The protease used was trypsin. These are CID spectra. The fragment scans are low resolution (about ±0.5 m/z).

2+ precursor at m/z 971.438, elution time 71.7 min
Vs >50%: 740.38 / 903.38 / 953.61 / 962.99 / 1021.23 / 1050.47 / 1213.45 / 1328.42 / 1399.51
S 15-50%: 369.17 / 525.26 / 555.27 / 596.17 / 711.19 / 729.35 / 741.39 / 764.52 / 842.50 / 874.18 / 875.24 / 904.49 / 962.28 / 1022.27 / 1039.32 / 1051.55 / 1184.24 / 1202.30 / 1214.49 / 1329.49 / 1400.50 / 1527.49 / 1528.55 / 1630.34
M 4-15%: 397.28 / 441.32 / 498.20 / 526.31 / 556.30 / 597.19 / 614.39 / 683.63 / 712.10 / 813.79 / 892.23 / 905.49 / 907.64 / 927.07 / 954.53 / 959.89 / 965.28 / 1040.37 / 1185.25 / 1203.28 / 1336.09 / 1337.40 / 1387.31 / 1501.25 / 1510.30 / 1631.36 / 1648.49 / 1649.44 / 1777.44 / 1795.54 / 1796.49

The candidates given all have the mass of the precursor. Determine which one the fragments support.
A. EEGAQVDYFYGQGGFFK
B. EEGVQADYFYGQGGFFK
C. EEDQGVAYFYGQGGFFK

EEGVQADYFYGQGGFFK (B). For the b and y ions, the match counts are 21 for A, 24 for B and 18 for C.

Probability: 99%
Peak identities: 441.32 = y3 | 498.20 = y4 | 555.27 = y5 | 740.38 = y7 | 903.38 = y8 | 1050.47 = y9 | 1213.45 = y10 | 1328.42 = y11 | 1399.51 = y12 | 1527.49 = y13 | 764.52 = y13 2+ | 813.79 = y14 2+ | 842.50 = y15 2+ | 614.39 = b6 | 729.35 = b7 | 892.23 = b8 | 1039.32 = b9 | 1202.30 = b10 | 1387.31 = b12 | 1648.49 = b15 | 1795.54 = b16 | 525.26 = b5-H2O | 596.17 = b6-H2O | 711.19 = b7-H2O | 874.18 = b8-H2O | 1021.23 = b9-H2O | 1184.24 = b10-H2O | 962.28 = p-H2O 2+ | 556.30 = y5 M+1 | 741.39 = y7 M+1 | 904.49 = y8 M+1 | 1040.37 = b9 M+1 | 1051.55 = y9 M+1 | 1185.25 = b10-H2O M+1 | 1203.28 = b10 M+1 | 1214.49 = y10 M+1 | 1329.49 = y11 M+1 | 1400.50 = y12 M+1 | 1528.55 = y13 M+1 | 1649.44 = b15 M+1 | 1796.49 = b16 M+1